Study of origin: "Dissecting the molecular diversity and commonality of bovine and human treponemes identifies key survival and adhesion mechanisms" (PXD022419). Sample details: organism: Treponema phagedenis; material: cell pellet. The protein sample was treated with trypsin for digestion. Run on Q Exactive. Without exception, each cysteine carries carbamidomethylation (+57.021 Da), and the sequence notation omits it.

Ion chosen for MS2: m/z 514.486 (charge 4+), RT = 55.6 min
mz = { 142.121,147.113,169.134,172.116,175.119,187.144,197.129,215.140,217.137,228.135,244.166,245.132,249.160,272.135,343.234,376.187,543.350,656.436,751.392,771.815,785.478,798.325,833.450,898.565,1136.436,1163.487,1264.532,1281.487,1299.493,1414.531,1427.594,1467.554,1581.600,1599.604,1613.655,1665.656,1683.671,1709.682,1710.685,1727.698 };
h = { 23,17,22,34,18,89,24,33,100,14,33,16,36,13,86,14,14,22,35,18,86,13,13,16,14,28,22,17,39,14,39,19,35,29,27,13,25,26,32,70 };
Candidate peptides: unknown
Precursor neutral mass: 2053.915 Da